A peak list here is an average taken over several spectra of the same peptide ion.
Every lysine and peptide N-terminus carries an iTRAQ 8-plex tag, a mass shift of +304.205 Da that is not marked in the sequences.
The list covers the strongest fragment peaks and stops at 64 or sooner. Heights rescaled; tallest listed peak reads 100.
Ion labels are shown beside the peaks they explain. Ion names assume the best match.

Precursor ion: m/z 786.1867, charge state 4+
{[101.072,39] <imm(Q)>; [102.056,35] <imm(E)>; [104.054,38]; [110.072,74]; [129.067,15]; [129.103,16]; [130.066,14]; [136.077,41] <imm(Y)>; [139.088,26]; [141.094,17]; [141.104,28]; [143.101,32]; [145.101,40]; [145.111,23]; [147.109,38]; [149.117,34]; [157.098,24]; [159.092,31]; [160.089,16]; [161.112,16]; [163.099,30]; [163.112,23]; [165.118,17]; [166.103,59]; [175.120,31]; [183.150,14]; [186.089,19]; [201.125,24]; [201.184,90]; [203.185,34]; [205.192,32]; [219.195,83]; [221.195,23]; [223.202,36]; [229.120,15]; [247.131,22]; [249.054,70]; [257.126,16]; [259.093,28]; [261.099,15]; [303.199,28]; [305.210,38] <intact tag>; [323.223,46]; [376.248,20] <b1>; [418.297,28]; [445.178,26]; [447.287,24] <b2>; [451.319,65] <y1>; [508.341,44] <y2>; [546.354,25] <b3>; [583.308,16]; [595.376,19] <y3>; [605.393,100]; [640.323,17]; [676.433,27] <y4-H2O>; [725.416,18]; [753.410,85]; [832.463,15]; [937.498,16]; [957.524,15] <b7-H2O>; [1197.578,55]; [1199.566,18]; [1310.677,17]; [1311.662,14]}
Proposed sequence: AAVEQATIN(deam)LQYANVTSPITGVSGK, low; else AAVEQATINLQYAN(deam)VTSPITGVSGK, low
Localization is not certain.
Source protein: Multidrug resistance protein MdtE (mdtE, P37636); Organism: Escherichia coli

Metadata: Source species: Escherichia coli. Peptide fragmentation: HCD.